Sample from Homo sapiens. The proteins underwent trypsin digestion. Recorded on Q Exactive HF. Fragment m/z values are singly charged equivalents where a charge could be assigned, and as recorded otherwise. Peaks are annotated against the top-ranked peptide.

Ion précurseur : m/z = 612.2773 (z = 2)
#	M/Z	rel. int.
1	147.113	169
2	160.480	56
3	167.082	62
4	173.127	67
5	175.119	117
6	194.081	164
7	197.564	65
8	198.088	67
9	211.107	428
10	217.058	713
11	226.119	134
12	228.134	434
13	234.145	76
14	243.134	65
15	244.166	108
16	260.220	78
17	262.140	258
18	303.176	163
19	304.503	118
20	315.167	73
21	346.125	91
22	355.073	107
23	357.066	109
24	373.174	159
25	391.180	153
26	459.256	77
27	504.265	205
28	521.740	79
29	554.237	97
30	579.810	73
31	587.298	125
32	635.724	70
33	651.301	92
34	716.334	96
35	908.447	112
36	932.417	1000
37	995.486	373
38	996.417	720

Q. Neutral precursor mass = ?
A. Using (m/z − 1.00728) × 2, the mass is 1222.540 Da.

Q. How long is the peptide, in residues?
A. Length: 10 residues.

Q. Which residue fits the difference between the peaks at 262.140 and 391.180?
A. The separation is 129.040, consistent with glutamate (E) at residue mass 129.043.

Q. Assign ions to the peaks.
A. [(147.113, "y1 +K"), (262.140, "y2 +D"), (391.180, "y3 +E"), (504.265, "y4 +L"), (651.301, "y5 +M[+15.9949]"), (996.417, "y8 +SEE"), (228.134, "b2 +VQ"), (315.167, "b3 +S"), (373.174, "y3-H2O"), (932.417, "y8-CH4SO"), (554.237, "y9-NH3++"), (211.107, "b2-NH3"), (346.125, "int(SEE)")]

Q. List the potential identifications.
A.
* VQSEEM[+15.9949]LEDK (99%)

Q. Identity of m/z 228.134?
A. m/z 228.134, ion b2, the first 2 residues (VQ), charge 1+.

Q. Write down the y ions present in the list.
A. y1, y2, y3, y4, y5 and y8.